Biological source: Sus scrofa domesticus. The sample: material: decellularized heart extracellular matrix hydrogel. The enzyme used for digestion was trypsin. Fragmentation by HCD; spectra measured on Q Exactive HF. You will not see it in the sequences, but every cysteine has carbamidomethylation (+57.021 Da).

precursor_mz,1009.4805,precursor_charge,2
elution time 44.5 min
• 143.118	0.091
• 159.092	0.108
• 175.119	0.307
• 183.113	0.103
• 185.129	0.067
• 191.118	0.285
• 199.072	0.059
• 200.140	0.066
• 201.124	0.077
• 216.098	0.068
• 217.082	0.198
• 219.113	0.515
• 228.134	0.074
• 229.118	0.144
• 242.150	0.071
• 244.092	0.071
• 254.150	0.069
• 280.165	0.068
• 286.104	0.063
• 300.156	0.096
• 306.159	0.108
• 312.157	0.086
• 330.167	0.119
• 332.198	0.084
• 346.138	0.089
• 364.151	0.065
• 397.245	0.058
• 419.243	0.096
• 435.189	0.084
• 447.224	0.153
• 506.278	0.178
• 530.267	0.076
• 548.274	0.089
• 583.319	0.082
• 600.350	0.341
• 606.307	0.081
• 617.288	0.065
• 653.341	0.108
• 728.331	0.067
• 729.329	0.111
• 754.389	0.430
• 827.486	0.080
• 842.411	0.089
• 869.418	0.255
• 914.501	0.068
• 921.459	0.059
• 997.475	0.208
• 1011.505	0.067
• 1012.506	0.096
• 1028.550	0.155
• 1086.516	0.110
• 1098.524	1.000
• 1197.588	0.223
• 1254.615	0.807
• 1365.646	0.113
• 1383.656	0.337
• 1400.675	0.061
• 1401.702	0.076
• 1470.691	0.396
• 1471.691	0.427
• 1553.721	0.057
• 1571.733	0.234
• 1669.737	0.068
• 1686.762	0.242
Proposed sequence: FALDTSEGVTQDTFSLMR
Estimated probability: 99%
Modifications: none
Molecular formula: C87H136N22O31S
Theoretical neutral mass: 2016.9463 Da
Cleavages seen: 16 of 17
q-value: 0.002
Measured neutral mass: 2016.946 Da
Cleavage: one end was not made by the enzyme
Peak labels: 175.12 y1 | 306.16 y2 | 419.24 y3 | 506.28 y4 | 653.34 y5 | 754.39 y6 | 869.42 y7 | 997.48 y8 | 1098.52 y9 | 1197.59 y10 | 1254.62 y11 | 1383.66 y12 | 1470.69 y13 | 1571.73 y14 | 1686.76 y15 | 219.11 b2 | 332.20 b3 | 447.22 b4 | 548.27 b5 | 1365.65 y12-H2O | 1553.72 y14-H2O | 1669.74 y15-NH3 | 530.27 b5-H2O | 617.29 b6-H2O | 191.12 a2 | 183.11 VT-H2O internal | 185.13 AL internal | 199.07 DT-H2O internal | 201.12 VT internal | 216.10 QD-CO internal | 217.08 DT internal | 229.12 LD internal | 244.09 QD internal | 300.16 ALD internal | 312.16 LDT-H2O internal | 330.17 LDT internal | 346.14 DTF-H2O internal | 364.15 DTF internal | 1471.69 y13 M+1